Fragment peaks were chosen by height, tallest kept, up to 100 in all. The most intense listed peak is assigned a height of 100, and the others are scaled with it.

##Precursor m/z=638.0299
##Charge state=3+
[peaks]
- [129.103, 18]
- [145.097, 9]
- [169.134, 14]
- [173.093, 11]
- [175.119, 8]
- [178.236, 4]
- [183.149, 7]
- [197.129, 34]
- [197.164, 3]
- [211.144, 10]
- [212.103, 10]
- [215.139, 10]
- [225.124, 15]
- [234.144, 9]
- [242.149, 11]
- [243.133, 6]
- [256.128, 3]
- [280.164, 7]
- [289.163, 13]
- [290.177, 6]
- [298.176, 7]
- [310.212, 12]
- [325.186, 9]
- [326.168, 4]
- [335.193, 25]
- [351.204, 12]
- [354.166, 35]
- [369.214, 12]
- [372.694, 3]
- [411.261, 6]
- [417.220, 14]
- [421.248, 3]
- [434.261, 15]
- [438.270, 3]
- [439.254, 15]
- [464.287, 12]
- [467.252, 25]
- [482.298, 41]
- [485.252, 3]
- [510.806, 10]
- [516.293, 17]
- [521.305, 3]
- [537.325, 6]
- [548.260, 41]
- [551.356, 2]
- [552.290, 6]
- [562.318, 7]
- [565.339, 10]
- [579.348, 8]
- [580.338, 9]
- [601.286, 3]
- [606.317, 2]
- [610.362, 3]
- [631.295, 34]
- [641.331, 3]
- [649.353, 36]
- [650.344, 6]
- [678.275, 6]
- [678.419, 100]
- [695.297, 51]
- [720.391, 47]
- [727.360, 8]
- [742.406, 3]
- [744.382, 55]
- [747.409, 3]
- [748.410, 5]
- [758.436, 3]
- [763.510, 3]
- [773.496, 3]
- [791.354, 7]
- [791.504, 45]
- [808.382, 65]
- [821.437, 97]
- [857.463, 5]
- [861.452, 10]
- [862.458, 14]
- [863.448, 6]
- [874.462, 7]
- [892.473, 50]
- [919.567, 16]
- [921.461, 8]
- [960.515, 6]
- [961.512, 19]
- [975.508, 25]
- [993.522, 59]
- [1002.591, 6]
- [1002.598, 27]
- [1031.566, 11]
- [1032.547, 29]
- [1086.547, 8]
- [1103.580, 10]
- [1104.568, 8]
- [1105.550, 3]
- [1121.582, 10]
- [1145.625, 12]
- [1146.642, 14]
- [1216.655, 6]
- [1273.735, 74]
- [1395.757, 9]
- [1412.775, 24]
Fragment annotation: y2 234.144, y3 335.193, y4 434.261, y5 562.318, y6 649.353, y7 720.391, y8 821.437, y9 892.473, y10 993.522, y11 1121.582, b2 211.144, b3 310.212, b4 411.261, b5 482.298, b6 579.348, b7 678.419, b8 791.504, b9 919.567, y1-18 129.103, y9-18 874.462, y10-18 975.508, y11-18(2+) 552.290, y12-18 1216.655, y14-18 1412.775, y15-18(2+) 742.406, b5-18 464.287, b8-18 773.496, b10-18 1002.598, a2 183.149, a6 551.356, a8 763.510, int TA-28 145.097, int PV-28 169.134, int TA 173.093, int PV 197.129, int LQ 242.149, int PVT-18 280.164, int PVT 298.176, int PVTA 369.214, int PVLQ 438.270
ID: LPVTAPVLQTATASQVTSK [99%]
Modifications: none
Chemical formula: C84H146N22O28
Calculated monoisotopic mass: 1911.0677 Da
Error: +0.1 ppm
Matched intensity: 51%
Cleavages seen: 16 of 18
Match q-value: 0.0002
Protein: ATP-binding cassette sub-family F member 3 (LOC113504503, A0A7E5WR56)
Residues: 142-160
Organism: Trichoplusia ni
Measured neutral mass: 1911.068 Da
Residues the ladder does not order: L1-P2, S18-K19

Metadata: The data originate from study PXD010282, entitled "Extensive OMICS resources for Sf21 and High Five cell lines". Species in the dataset: Spodoptera frugiperda and Trichoplusia ni. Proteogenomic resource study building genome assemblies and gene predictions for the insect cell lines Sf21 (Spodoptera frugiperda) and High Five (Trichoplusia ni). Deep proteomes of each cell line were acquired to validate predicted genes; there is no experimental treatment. Experimental condition: strain: High Five; material: cells; extract: tryptic peptides, high pH reversed-phase prefractionated; method: MaxQuant Andromeda peak list, HCD FTMS. Digested with trypsin. The peak lists were processed by MaxQuant, which moves fragments of known charge to their 1+ m/z.